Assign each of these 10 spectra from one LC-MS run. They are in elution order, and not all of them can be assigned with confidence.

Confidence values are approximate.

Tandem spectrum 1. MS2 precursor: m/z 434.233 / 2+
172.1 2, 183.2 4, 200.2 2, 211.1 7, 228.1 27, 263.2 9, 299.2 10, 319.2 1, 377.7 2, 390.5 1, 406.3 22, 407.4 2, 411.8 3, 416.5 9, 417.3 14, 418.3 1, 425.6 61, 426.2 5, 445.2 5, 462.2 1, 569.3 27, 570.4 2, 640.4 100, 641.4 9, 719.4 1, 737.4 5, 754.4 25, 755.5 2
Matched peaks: 319.2 is y3 +TAK, 406.3 is y4 +S, 569.3 is y5 +Y, 640.4 is y6 +A, 754.4 is y7 +N, 228.1 is b2 +IN, 299.2 is b3 +A, 737.4 is y7-NH3, 211.1 is b2-NH3, 445.2 is b4-NH3, 425.6 is precursor-H2O 2+, 407.4 is y4 isotope, 570.4 is y5 isotope, 641.4 is y6 isotope, 755.5 is y7 isotope
Possible peptides:
- INAYSTAK (99%)
Chemical formula: C38H62N10O13
Calculated monoisotopic mass: 866.4498 Da
Bonds covered: 5 of 7
Species: Haloferax volcanii
Measured neutral mass: 866.451 Da

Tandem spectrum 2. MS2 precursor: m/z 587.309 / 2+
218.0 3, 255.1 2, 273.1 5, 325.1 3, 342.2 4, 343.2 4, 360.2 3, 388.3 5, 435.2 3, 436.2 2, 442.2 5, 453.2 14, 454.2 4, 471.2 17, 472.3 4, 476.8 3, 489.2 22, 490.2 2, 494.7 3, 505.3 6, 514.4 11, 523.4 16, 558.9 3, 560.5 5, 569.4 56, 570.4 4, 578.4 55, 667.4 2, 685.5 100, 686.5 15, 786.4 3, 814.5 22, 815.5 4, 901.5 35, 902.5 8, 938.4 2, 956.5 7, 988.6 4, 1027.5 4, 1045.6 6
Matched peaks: none
Possible peptides: unassigned
Measured neutral mass: 1172.603 Da

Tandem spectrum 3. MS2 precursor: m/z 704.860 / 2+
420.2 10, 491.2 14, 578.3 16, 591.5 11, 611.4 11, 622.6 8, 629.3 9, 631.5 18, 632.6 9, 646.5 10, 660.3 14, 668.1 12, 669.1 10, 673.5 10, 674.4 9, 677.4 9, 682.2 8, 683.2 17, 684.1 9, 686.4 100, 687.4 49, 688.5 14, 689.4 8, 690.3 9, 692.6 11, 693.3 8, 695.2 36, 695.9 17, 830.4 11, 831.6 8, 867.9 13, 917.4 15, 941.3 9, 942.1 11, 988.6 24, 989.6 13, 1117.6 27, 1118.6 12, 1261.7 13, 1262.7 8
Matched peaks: 420.2 is y4, 491.2 is y5 +A, 830.4 is y8 +EPL, 578.3 is b5, 917.4 is b8 +EPL, 988.6 is b9 +A, 1117.6 is b10 +E, 1261.7 is b12 +GS, 622.6 is b12-H2O 2+, 695.2 is precursor-H2O 2+, 989.6 is b9 isotope, 1118.6 is b10 isotope, 1262.7 is b12 isotope
Possible peptides:
- ELHVVEPLAEGSQ as its M+1 isotope (85%)
Chemical formula: C61H98N16O22
Calculated monoisotopic mass: 1406.7042 Da
Bonds covered: 5 of 12
Measured neutral mass: 1407.705 Da (M+1 peak)

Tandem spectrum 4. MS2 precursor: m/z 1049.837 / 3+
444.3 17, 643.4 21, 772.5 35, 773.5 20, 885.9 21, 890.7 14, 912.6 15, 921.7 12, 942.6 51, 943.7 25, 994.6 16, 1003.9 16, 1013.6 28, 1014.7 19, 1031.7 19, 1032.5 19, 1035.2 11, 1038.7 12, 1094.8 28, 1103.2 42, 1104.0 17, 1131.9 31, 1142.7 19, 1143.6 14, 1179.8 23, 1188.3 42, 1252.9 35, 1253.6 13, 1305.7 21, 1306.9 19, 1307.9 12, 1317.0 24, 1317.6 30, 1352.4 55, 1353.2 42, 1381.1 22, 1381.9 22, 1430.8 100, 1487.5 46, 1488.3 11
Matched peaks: 444.3 is y4, 643.4 is y6 +QA, 772.5 is y7 +E, 942.6 is y9 +GL, 1013.6 is y10 +A, 1142.7 is y11 +E, 1305.7 is y12 +Y, 1003.9 is b22 2+, 1103.2 is b24 2+ +EA, 1131.9 is b25 2+ +G, 1252.9 is b27 2+ +LE, 1317.0 is b28 2+ +Q, 1352.4 is b29 2+ +A, 1381.1 is b30 2+ +G, 1487.5 is b32 2+ +VI, 994.6 is b22-H2O 2+, 1430.8 is b31 2+ or y30 2+, 773.5 is y7 isotope, 943.7 is y9 isotope, 1014.7 is y10 isotope, 1143.6 is y11 isotope, 1306.9 is y12 isotope
Possible peptides:
- TDAGAQ[+0.9840]AASSHTGTIAGSDAAYEAGLEQAGVIR (45%)
- TDAGAQAASSHTGTIAGSDAAYEAGLEQAGVIR as its M+1 isotope (35%)
Measured neutral mass: 3146.489 Da

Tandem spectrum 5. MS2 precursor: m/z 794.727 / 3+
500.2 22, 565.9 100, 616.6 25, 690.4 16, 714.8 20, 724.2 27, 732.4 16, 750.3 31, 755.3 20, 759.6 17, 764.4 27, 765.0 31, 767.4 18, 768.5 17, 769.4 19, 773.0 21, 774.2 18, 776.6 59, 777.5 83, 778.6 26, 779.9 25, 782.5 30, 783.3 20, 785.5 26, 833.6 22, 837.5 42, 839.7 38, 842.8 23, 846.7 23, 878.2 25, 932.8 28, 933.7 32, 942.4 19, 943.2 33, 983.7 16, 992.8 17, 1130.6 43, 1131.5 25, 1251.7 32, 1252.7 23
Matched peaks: 732.4 is y6, 1130.6 is y10, 565.9 is y10 2+, 616.6 is y11 2+ +T, 750.3 is y14 2+ +GPL, 842.8 is y16 2+ +AN[+0.9840], 943.2 is y18 2+ +EA, 992.8 is y19 2+ +V, 769.4 is b8, 500.2 is y4-H2O, 983.7 is y19-H2O 2+, 759.6 is b16-H2O 2+, 1131.5 is y10 isotope
Possible peptides:
- ADVIVEAAN[+0.9840]GPLTPDADDVLTER (70%)
Measured neutral mass: 2381.159 Da

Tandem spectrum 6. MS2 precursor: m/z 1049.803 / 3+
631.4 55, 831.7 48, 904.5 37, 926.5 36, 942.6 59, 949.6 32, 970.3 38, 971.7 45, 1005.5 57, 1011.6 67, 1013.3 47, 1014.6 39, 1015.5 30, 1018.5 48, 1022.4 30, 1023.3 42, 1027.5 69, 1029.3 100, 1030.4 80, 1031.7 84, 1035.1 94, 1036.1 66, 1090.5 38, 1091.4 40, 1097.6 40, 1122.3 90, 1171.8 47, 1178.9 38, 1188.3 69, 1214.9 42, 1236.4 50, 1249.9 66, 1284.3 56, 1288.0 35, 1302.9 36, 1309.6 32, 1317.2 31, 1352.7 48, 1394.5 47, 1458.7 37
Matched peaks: 631.4 is y6, 831.7 is y8 +TV, 971.7 is y18 2+, 1029.3 is y19 2+ +D, 1122.3 is y21 2+ +SV, 1171.8 is y22 2+ +V, 1236.4 is y23 2+ +E, 1091.4 is b10, 1288.0 is b24 2+, 1394.5 is b26 2+ +LT, 1458.7 is b27 2+ +Q
Possible peptides:
- GNVN[+0.9840]YQEVSVDSDGTYDEDDITVGLTQGR (15%)
- GN[+0.9840]VNYQEVSVDSDGTYDEDDITVGLTQGR (15%)
- GNVNYQEVSVDSDGTYDEDDITVGLTQGR as its M+1 isotope (10%)
- GNVNYQ[+0.9840]EVSVDSDGTYDEDDITVGLTQGR (5%)
Measured neutral mass: 3146.387 Da

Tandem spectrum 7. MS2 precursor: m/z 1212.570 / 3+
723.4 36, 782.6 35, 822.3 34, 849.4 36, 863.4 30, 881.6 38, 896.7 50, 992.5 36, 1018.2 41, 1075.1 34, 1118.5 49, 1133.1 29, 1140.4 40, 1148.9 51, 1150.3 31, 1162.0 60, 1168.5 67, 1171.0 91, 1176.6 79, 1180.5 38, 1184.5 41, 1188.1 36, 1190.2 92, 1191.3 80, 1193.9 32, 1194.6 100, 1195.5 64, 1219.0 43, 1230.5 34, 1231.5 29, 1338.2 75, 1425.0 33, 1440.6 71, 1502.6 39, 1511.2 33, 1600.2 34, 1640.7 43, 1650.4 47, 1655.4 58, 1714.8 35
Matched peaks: none
Possible peptides: not identified
Measured neutral mass: 3634.688 Da

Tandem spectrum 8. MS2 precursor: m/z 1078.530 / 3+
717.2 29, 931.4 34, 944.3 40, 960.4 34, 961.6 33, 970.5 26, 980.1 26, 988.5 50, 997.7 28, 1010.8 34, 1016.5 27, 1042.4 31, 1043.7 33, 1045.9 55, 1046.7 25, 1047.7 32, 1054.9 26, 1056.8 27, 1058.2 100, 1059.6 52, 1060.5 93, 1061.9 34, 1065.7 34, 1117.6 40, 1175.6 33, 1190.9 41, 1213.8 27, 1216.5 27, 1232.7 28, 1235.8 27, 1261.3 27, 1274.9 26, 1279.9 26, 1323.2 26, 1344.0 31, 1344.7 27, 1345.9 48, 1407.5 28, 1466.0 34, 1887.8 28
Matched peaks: 717.2 is y6, 931.4 is y8 +TL, 988.5 is y9 +G, 1117.6 is y10 +E, 1216.5 is y11 +V, 1056.8 is y19 2+, 1232.7 is b12, 1345.9 is b13 +L, 1887.8 is b18, 1058.2 is b20 2+ +QV, 970.5 is y9-H2O, 944.3 is y17 2+ or b18 2+
Possible peptides:
- LAGTNAEEGM[+15.9949]EILNTDLVQVEGTLEDAVQR as its M+2 isotope (85%)
Chemical formula: C134H223N37O53S
Calculated monoisotopic mass: 3230.5613 Da
Bonds covered: 9 of 29
Species: Haloferax volcanii
Measured neutral mass: 3232.568 Da (M+2 peak)

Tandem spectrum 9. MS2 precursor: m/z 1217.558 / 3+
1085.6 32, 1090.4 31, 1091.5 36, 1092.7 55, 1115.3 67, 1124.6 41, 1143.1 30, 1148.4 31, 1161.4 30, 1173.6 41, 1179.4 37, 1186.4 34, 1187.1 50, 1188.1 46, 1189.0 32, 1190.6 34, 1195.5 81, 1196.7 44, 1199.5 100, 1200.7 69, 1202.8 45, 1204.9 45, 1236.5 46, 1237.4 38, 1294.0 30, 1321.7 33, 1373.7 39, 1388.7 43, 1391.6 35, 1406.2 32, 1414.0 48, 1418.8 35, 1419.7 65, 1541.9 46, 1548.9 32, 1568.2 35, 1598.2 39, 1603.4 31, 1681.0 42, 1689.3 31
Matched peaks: 1124.6 is y21 2+, 1090.4 is b11, 1161.4 is b12 +A, 1294.0 is b26 2+, 1568.2 is b31 2+
Possible peptides:
- VASESSNGTWAALQTGADFTDM[+15.9949]GATTFDIDGDLIR as its M+1 isotope (55%)
Measured neutral mass: 3649.652 Da (M+1 peak)

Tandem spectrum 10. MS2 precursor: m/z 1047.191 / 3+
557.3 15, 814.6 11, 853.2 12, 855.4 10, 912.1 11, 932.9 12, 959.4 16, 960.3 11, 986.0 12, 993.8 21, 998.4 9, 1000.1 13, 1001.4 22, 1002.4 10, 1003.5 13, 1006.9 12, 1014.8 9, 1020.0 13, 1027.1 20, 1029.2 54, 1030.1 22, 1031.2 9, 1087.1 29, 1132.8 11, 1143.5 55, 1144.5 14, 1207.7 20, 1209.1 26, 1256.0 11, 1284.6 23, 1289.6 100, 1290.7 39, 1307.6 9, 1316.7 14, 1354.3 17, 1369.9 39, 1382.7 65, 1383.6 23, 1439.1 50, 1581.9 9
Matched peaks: 993.8 is y18 2+, 1029.2 is y19 2+ +A, 1087.1 is y20 2+ +D, 1143.5 is y21 2+ +I, 1289.6 is y23 2+ +YE, 1354.3 is y24 2+ +E, 1382.7 is y25 2+ +G, 1439.1 is y26 2+ +L, 912.1 is b16-H2O 2+
Possible peptides:
- FNLGEYEIDAYLAVLEHGQ[+0.9840]LTASEIADR as its M+1 isotope (45%)
- FNLGEYEIDAYLAVLEHGQLTASEIADR as its M+2 isotope (40%)
The extra dalton could be deamidation or an isotope peak.
Measured neutral mass: 3138.551 Da (M+1 peak)

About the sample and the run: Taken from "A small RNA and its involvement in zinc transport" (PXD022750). Sample: Haloferax volcanii. Cleaved with trypsin. Spectra were recorded on LTQ Orbitrap Velos using CID fragmentation. Fragment m/z values are accurate only to about 0.5.